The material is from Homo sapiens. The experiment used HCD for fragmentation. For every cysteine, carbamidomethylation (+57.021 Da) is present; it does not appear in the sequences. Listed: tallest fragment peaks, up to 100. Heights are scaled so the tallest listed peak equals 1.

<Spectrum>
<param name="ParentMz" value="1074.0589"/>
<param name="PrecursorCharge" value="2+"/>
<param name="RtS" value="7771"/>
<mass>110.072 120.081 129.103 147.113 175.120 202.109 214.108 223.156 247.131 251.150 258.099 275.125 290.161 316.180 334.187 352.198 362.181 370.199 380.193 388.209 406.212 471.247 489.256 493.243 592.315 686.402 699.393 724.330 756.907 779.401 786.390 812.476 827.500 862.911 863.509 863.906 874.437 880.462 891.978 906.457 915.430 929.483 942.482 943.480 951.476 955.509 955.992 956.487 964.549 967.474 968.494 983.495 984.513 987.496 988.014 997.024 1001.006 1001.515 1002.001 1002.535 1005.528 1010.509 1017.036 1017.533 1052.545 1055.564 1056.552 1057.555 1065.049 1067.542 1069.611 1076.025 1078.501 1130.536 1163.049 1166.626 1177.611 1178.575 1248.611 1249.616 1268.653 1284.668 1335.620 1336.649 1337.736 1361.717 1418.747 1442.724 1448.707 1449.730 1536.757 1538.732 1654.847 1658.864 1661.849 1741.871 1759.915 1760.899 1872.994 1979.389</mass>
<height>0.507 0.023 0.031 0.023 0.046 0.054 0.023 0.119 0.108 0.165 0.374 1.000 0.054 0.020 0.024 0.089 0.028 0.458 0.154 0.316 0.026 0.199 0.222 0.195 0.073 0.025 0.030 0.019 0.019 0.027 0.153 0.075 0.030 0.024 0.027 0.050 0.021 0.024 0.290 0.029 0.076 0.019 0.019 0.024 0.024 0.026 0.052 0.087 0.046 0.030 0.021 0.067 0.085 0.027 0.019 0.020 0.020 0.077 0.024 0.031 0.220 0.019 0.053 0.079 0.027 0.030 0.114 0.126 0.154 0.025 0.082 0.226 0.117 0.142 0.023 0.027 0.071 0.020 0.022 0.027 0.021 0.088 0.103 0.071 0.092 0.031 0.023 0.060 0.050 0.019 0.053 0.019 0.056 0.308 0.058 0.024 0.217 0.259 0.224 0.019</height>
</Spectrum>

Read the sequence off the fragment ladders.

The precursor's neutral mass is 2146.103 Da, given m/z 1074.0589 and charge 2+.

y ladder, read from the C-terminal end, beginning with water plus a proton (19.018):
y1 147.113: +128.095 = K
y3 406.212: +259.099 = a mass that would fit C(+57.02) + V, or M + Q
y4 493.243: +87.031 = S
y5 592.315: +99.072 = V
y7 786.390: +194.075 = a mass that would fit G + H
y8 915.430: +129.040 = E
y9 1078.501: +163.071 = Y
y11 1248.611: +170.110 = a mass that would fit A + V, or G + L/I
y ion 1658.864: +410.253 = a gap, left open
y ion 1759.915: +101.051 = T
y ion 1872.994: +113.079 = L/I
From the final y ion to the whole peptide (MH+): 274.12 = possibly H + H

The b-ion series, read from the N-terminus, with a start of 1.007 (one proton):
b2 275.125: +274.118 = possibly H + H
b3 388.209: +113.084 = L/I
b4 489.256: +101.047 = T
b6 699.393: +210.137 = a mass that would fit L/I + P
b7 812.476: +113.083 = L/I
b ion 1069.611: +257.135 = a mass that would fit A + W, or E + K, or R + T
b ion 1361.717: +292.106 = a mass that would fit E + Y
b ion 1418.747: +57.030 = G

Given the precursor mass, the b ion at 812.476 and the y ion at 1248.611 break bonds that are 87.03 apart: S
Given the precursor mass, the b ion at 1418.747 and the y ion at 592.315 break bonds that are 137.06 apart: H

Sequence with mass gaps: <274.118>LT<210.137>LS<170.110>YEGHVS<259.099>K. Read L as L or I.

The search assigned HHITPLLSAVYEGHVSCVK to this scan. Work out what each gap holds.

- HH: calculated 274.118, observed 274.118
- PL: calculated 210.137, observed 210.137
- AV: calculated 170.106, observed 170.110
- C(+57.02)V: calculated 259.099, observed 259.099
Peptide mass: 2146.099 Da (calculated).

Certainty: 99%
Peak assignments: 275.125 (b2) | 110.072 (immonium H) | 370.199 (b3-H2O) | 388.209 (b3) | 1658.864 (y15) | 1872.994 (y17) | 489.256 (b4) | 1005.528 (y18^2+) | 1759.915 (y16) | 471.247 (b4-H2O) | 493.243 (y4) | 251.150 (int. HI) | 1065.049 (precursor-H2O^2+) | 786.390 (y7) | 223.156 (int. HI-CO) | 1078.501 (y9) | 247.131 (a2) | 1335.620 (y12) | 352.198 (int. HIT) | 1069.611 (b10) | 915.430 (y8) | 812.476 (b7) | 592.315 (y5) | 1654.847 (b15) | 1448.707 (y13) | 1361.717 (b12) | 129.103 (y1-H2O) | 699.393 (b6) | 1249.616 (y11 13C) | 406.212 (y3) | 951.476 (b17^2+) | 880.462 (y16^2+) | 334.187 (int. HIT-H2O) | 1741.871 (b16) | 147.113 (y1) | 1418.747 (b13) | 1248.611 (y11) | 997.024 (y18-NH3^2+) | 1001.006 (b18^2+) | 942.482 (b17-H2O^2+)